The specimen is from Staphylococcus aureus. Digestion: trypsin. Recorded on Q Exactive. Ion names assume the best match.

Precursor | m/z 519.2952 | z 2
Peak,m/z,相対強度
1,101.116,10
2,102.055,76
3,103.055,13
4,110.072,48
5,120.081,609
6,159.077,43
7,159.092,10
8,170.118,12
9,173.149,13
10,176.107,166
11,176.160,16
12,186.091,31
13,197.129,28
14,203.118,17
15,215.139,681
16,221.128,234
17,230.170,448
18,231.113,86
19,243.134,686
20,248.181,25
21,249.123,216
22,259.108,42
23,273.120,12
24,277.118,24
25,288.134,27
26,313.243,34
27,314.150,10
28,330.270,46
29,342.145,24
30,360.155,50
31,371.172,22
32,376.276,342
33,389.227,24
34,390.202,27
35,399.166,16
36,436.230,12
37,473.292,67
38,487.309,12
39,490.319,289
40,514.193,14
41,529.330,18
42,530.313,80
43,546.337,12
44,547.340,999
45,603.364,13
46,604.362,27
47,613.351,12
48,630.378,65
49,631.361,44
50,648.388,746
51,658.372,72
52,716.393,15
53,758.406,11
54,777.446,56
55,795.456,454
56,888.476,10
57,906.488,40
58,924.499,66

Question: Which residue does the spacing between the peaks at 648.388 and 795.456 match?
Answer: Observed difference: 147.068. Matching residue: phenylalanine (F). Residue mass: 147.068.

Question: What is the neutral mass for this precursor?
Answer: 1036.576 Da = 2 × (m/z − 1.00728).

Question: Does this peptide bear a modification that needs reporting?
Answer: Yes, the following: a TMT 6/10/11-plex tag on K7.

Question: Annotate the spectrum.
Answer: 547.340 y_3; 648.388 y_4; 243.134 b_2; 215.139 a_2; 120.081 immonium F; 795.456 y_5; 230.170 cleaved tag; 376.276 y_1; 490.319 y_2; 221.128 internal FT-CO; 249.123 internal FT; 231.113 internal FT-H2O; 530.313 y_3-NH3; 102.055 immonium E; 473.292 y_2-NH3; 924.499 y_6; 630.378 y_4-H2O; 777.446 y_5-H2O; 631.361 y_4-NH3; 159.077 internal TG; 259.108 internal EF-H2O; 906.488 y_6-H2O; 390.202 b_3; 389.227 y_5-H2O^2; 277.118 internal EF; 529.330 y_3-H2O; 273.120 internal TGN

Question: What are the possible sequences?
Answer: IEFTGNK[+229.1629]
Match probability: 99%

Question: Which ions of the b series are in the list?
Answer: b2 and b3.